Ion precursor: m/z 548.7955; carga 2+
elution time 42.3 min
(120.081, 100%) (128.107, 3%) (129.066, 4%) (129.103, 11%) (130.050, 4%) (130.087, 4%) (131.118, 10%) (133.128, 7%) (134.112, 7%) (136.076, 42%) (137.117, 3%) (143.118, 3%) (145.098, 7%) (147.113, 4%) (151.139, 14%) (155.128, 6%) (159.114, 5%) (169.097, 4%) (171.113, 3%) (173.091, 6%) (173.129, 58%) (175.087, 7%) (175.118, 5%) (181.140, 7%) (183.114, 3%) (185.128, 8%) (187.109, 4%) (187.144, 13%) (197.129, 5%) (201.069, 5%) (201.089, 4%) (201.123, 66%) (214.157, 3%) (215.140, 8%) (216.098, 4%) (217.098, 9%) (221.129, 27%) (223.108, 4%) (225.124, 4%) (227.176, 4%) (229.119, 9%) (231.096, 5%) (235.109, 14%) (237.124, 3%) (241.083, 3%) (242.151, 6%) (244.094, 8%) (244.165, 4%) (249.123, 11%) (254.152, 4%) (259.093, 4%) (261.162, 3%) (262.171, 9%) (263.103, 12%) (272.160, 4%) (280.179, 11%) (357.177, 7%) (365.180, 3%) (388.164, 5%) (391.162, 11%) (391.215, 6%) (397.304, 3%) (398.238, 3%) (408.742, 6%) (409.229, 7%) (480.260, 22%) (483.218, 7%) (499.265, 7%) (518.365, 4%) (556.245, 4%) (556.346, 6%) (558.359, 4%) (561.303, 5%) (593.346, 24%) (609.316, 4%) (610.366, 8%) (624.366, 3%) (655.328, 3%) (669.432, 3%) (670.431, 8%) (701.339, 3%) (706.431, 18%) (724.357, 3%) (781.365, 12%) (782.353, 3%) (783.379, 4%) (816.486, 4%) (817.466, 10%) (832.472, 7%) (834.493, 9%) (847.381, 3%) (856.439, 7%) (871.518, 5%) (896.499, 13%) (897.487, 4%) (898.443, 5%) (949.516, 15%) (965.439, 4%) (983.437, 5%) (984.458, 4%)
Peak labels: [(151.139, "y(1)"), (280.179, "y(2)"), (409.229, "y(3)"), (480.260, "y(4)"), (593.346, "y(5)"), (706.431, "y(6)"), (834.493, "y(7)"), (949.516, "y(8)"), (263.103, "b(2)"), (391.162, "b(3)"), (133.128, "y(1)-18"), (134.112, "y(1)-17"), (262.171, "y(2)-18"), (391.215, "y(3)-18"), (816.486, "y(7)-18"), (817.466, "y(7)-17"), (408.742, "y(7)-18^2+"), (235.109, "a(2)"), (357.177, "int. DQL"), (120.081, "imm F")]
Best hit: FDQLLAEEK(+4)
Certainty: 99%
Formula: C49H73[2H]4N11O17; Error: +1.3 ppm; Backbone bonds with an ion: 8 of 8; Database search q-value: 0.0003; Precursor neutral mass: 1095.576 Da; Order not fixed by the main ion series: none

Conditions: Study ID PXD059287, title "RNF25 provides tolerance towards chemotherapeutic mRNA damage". Sample source (organism): Homo sapiens. Recorded for this sample: strain: HAP1; material: cells; dose: 5 µM; time: 4 hours; extract: diGly (ubiquitin remnant) peptide enrichment. Protein cleavage by trypsin. Instrument = Q Exactive Plus; fragmentation = HCD.